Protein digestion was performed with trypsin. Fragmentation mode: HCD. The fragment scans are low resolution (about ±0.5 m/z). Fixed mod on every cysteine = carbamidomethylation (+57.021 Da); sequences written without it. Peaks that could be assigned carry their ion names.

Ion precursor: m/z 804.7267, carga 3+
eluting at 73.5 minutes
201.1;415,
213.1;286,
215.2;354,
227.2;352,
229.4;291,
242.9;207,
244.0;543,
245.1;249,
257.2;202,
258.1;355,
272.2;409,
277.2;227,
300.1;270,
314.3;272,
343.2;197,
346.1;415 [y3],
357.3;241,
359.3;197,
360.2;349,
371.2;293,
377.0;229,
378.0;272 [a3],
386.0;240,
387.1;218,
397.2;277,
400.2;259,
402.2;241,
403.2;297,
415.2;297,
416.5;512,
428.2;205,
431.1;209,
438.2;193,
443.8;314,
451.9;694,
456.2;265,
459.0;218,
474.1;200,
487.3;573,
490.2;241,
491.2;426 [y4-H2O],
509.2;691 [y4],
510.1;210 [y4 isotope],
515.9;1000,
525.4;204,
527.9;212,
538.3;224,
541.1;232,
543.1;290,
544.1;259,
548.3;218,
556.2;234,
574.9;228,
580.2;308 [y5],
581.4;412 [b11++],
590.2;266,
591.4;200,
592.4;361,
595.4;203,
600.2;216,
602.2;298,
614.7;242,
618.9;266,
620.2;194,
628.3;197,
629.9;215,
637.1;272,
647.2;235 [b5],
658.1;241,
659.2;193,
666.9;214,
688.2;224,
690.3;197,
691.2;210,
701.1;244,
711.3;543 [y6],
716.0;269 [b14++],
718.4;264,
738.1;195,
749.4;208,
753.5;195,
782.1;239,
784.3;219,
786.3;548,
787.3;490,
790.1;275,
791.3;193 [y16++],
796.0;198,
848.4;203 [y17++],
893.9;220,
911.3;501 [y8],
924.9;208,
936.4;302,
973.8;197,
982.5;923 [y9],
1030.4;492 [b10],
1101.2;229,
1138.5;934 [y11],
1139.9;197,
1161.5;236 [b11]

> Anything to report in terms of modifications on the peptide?
No.

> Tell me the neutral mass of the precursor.
The neutral mass is 2411.158 Da, from (m/z − 1.00728) × 3.

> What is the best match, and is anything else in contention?
1. MCNQIAIAAGMIGVAEAMAYAQK, probability 0.99

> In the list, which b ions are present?
b5, b10, b11 and b14.

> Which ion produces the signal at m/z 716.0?
m/z 716.0 is identified as b14++, representing the first 14 residues (MCNQIAIAAGMIGV), charge 2+.

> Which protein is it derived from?
Uncharacterized oxidoreductase YkwC (ykwC, O34948), residues 173 to 195.

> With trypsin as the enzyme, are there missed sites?
No, none.